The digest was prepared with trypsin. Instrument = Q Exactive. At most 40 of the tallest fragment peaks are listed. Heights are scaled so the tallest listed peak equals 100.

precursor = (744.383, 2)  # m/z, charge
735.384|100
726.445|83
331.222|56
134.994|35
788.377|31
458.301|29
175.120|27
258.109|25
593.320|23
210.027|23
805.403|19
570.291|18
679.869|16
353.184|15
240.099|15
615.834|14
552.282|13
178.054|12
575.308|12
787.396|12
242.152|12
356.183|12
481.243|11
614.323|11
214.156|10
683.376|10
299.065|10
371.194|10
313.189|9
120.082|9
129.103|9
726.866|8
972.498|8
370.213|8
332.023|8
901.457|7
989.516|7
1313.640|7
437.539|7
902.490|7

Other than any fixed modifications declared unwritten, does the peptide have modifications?
No modifications to list.

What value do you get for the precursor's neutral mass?
1486.751 Da [(m/z − 1.00728) × 2].

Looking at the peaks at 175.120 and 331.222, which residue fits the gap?
The gap amounts to 156.102; the matching residue is arginine (R) at residue mass 156.101.

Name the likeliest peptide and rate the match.
EQLQALPDFDRR
Probability correct: 0.99

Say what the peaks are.
175.120 y1+ | 331.222 y2+ | 593.320 y4+ | 805.403 y6+ | 989.516 y8+ | 615.834 y10++ | 679.869 y11++ | 258.109 b2+ | 371.194 b3+ | 570.291 b5+ | 683.376 b6+ | 1313.640 b11+ | 575.308 y4-H2O+ | 787.396 y6-H2O+ | 788.377 y6-NH3+ | 901.457 y7-NH3+ | 972.498 y8-NH3+ | 240.099 b2-H2O+ | 353.184 b3-H2O+ | 481.243 b4-H2O+ | 552.282 b5-H2O+ | 735.384 precursor-H2O++ | 214.156 int(QL-CO) | 242.152 int(QL) | 313.189 int(LQA) | 370.213 int(QLQ) | 120.082 immonium F

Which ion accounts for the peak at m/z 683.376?
The peak at m/z 683.376 is b6+: the first 6 residues (EQLQAL), charge 1+.

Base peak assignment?
The peak at m/z 735.384 is assigned to precursor-H2O++, which represents the whole peptide after loss of water.

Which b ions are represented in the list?
b2, b3, b5, b6 and b11.